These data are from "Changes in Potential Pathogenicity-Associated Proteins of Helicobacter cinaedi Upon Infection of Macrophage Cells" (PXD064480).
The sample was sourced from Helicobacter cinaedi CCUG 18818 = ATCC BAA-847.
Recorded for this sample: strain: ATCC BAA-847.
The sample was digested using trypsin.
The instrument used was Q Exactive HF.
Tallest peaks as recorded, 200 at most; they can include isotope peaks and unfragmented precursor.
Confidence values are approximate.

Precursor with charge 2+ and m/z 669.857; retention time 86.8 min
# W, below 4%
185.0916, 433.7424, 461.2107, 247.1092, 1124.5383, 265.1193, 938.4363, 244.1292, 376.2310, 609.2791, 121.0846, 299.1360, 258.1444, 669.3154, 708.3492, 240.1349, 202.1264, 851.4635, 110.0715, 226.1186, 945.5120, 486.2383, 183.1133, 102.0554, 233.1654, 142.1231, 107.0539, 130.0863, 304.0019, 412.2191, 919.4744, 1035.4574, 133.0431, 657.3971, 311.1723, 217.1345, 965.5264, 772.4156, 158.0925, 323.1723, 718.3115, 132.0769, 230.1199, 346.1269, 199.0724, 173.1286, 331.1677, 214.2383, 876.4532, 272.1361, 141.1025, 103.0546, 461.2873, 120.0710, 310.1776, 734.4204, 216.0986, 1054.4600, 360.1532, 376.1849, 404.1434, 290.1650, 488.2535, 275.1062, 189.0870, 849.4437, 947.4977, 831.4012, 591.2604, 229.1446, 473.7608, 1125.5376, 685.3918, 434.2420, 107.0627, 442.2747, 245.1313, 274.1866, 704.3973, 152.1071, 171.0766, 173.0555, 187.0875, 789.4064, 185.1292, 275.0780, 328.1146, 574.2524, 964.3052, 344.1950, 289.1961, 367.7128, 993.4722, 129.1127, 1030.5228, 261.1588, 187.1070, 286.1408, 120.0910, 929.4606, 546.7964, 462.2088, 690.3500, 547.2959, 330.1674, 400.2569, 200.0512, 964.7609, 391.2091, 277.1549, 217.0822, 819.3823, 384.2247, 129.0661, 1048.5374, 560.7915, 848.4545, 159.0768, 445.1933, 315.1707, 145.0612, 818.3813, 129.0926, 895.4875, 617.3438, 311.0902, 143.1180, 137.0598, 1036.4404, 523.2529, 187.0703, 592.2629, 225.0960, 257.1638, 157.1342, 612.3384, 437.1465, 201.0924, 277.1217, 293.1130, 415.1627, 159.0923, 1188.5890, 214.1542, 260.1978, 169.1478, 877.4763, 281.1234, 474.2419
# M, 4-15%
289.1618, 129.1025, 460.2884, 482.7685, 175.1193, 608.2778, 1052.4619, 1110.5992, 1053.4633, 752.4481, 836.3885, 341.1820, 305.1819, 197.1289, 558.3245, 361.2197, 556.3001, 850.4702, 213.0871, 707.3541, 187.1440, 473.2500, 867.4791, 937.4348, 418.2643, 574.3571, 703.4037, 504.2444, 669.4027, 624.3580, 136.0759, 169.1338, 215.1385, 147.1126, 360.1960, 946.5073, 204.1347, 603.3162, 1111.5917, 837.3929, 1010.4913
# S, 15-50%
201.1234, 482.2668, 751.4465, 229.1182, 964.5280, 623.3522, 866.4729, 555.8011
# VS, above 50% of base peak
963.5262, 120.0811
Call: DLFPDKYVSVR
Match confidence: confident
PTMs: none
Calculated monoisotopic mass: 1337.6980 Da
Matched intensity: 61%
Protein: RNA-binding protein KhpB N-terminal domain-containing protein (HCBAA847_1196, A0AAI8QH48)
Position in protein: 278-288
Neutral mass: 1337.699 Da
Order not fixed by the main ion series: none
Assigned peaks: y8 at 963.5262 | imm. F at 120.0811 | a2 at 201.1234 | y8^2 at 482.2668 | y6 at 751.4465 | b2 at 229.1182 | y8 iso1 at 964.5280 | y5 at 623.3522 | y7 at 866.4729 | y9^2 at 555.8011 | y4 at 460.2884 | y8^2 iso1 at 482.7685 | y1 at 175.1193 | y9 at 1110.5992 | y6 iso1 at 752.4481 | int. PDK at 341.1820 | y3 at 361.2197 | y9^2 iso1 at 556.3001 | int. PD at 213.0871 | y7 iso1 at 867.4791 | int. PDKY at 504.2444 | y5 iso1 at 624.3580 | imm. Y at 136.0759 | y8-NH3 at 946.5073 | int. PDKYV at 603.3162 | int. PD-CO at 185.0916 | y7^2 at 433.7424 | int. DK at 244.1292 | y6^2 at 376.2310 | imm. F iso1 at 121.0846 | a2 iso1 at 202.1264 | y8-H2O at 945.5120 | int. LF-CO at 233.1654 | y8 iso2 at 965.5264 | y1-NH3 at 158.0925 | b2 iso1 at 230.1199 | y4 iso1 at 461.2873 | y6-NH3 at 734.4204 | int. FPD at 360.1532 | b3 at 376.1849 | int. FPDK at 488.2535 | y7-NH3 at 849.4437 | y7^2 iso1 at 434.2420 | y4-H2O at 442.2747 | y2 at 274.1866 | y3-NH3 at 344.1950 | y6-NH3^2 at 367.7128 | imm. R at 129.1127 | int. LF at 261.1588 | int. VS at 187.1070 | y9-H2O^2 at 546.7964 | int. PDKYVS at 690.3500 | y9-H2O^2 iso1 at 547.2959 | y2-NH3 at 257.1638 | y10^2 at 612.3384
Further peaks fit a co-eluting peptide: LTNC(cam)FEGVLTGK, 2+, precursor 669.84. Ions: y1 at 147.1126 | y2 at 204.1347 | b2 at 215.1385 | y3 at 305.1819 | y4 at 418.2643 | y6 at 574.3571 | y7 at 703.4037 | y8 at 850.4702 | y9 at 1010.4913 | y10 at 1124.5383